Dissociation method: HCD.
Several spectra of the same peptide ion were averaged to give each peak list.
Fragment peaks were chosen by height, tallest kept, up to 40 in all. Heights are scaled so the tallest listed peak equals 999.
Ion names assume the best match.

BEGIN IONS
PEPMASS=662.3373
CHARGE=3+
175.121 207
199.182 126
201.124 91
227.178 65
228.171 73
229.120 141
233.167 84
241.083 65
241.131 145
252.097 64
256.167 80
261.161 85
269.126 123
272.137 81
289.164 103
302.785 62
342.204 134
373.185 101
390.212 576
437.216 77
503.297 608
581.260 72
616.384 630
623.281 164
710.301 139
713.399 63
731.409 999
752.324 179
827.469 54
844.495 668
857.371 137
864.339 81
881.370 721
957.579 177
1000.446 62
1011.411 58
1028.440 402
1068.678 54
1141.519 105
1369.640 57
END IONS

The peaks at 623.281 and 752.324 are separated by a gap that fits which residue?
The residue matching the gap of 129.043 is glutamate (E), residue mass 129.043.

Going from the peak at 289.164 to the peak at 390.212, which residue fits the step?
The observed gap, 101.048, agrees with the residue mass of threonine (T), 101.048.

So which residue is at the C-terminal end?
R, arginine.

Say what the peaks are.
y1 (175.121), int. LL-CO (199.182), int. LD-CO (201.124), int. LL (227.178), int. LD (229.120), int. FL-CO (233.167), a2 (241.131), b2-NH3 (252.097), int. FL (261.161), b2 (269.126), y2-NH3 (272.137), y2 (289.164), int. LLD (342.204), y3-NH3 (373.185), y3 (390.212), b4 (437.216), y4 (503.297), int. PPAGEE (581.260), y5 (616.384), b6 (623.281), y6-H2O (713.399), y6 (731.409), b7 (752.324), y7-NH3 (827.469), y7 (844.495), b8-NH3 (864.339), b8 (881.370), y8 (957.579), a9 (1000.446), b9-NH3 (1011.411), b9 (1028.440), b10 (1141.519), b12 (1369.640)

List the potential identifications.
[+57.0215]-NPPAGEEEFLLDLLTNR (98%)

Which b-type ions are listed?
b2, b4, b6, b7, b8, b9, b10 and b12.

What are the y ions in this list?
y1, y2, y3, y4, y5, y6, y7 and y8.